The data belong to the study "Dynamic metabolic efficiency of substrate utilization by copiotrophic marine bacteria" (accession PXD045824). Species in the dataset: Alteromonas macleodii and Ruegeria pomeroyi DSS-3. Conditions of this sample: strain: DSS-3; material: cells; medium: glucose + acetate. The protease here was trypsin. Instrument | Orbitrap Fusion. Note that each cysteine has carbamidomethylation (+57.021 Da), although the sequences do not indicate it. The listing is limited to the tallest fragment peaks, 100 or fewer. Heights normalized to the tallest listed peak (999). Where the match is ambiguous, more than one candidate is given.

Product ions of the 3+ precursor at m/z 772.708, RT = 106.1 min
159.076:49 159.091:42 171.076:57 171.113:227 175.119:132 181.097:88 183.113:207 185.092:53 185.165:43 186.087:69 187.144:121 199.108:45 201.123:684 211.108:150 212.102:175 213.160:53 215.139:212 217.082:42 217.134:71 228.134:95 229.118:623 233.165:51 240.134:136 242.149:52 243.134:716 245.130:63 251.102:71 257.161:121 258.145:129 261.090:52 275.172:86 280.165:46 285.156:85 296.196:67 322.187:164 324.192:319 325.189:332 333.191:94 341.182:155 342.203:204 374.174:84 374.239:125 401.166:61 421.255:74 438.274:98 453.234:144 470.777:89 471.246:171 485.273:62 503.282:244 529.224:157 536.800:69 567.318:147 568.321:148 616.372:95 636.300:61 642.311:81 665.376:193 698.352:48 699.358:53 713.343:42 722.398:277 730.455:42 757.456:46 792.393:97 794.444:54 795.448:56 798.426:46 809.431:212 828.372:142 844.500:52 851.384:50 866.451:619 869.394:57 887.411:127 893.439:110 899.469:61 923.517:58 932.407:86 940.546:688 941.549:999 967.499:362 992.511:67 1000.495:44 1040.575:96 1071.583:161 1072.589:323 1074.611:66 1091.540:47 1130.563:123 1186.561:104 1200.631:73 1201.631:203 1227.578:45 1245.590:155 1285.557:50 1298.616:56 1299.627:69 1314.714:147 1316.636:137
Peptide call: VASTPSSEQIADYTGSGPFVFR [99%]
Calculated mass: 2315.1070 Da
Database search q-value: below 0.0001
Source protein: Oligopeptide ABC transporter, periplasmic oligopeptide-binding protein (SPO1210, Q5LU48)
Protein's organism: Ruegeria pomeroyi
Observed mass: 2315.102 Da
Order not fixed by the main ion series: V1-A2, T4-Q9
Labelled peaks: 171.113 (b2), 175.119 (y1), 240.134 (b3-H2O), 258.145 (b3), 322.187 (y2), 333.191 (y5 2+), 341.182 (b4-H2O), 401.166 (int PSSE), 421.255 (y3), 529.224 (int PSSEQ), 568.321 (y4), 642.311 (int PSSEQI), 665.376 (y5), 722.398 (y6), 809.431 (y7), 866.451 (y8), 869.394 (b9-H2O), 887.411 (b9), 967.499 (y9), 1000.495 (b10), 1130.563 (y10), 1186.561 (b12), 1227.578 (y11-H2O), 1245.590 (y11), 1298.616 (y12-H2O), 1299.627 (y12-H2O iso1), 1316.636 (y12)
Probable co-eluting peptide: EVLEMPNLIEVQK [z=2] - 229.118 (b2), 275.172 (y2), 342.203 (b3), 374.239 (y3), 471.246 (b4), 503.282 (y4), 940.546 (y8), 1071.583 (y9), 1200.631 (y10)